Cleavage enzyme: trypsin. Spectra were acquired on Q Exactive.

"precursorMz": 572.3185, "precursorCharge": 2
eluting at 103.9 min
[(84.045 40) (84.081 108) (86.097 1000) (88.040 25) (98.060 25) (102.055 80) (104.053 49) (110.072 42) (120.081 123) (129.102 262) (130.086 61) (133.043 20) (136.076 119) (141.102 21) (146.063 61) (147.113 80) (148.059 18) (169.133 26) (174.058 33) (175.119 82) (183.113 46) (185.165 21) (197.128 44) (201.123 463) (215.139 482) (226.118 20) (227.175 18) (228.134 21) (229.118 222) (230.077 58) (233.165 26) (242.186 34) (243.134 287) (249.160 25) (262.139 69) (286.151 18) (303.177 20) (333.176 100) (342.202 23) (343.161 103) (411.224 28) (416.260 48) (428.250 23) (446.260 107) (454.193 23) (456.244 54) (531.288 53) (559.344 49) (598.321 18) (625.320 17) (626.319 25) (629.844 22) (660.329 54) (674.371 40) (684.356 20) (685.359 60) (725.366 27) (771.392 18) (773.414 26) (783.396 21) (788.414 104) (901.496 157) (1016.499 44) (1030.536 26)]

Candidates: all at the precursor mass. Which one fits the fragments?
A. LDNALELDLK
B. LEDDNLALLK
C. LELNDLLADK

Option C: LELNDLLADK.

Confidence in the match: high, 99%
Peak assignments: 86.097 is Imm-L/I, 215.139 is a2, 201.123 is internal DL-CO, 243.134 is b2, 129.102 is y1-H2O, 229.118 is internal DL, 901.496 is y8, 84.081 is Imm-K-NH3, 446.260 is y4, 788.414 is y7, 343.161 is internal LND, 333.176 is y3, 147.113 is y1, 102.055 is Imm-E, 262.139 is y2, 130.086 is y1-NH3, 230.077 is internal ND, 456.244 is internal LNDL, 559.344 is y5, 84.045 is Imm-E-H2O, 674.371 is y6, 1030.536 is y9, 88.040 is Imm-D, 428.250 is y4-H2O, 342.202 is internal DLL, 228.134 is internal LN, 771.392 is y7-NH3, 227.175 is internal LL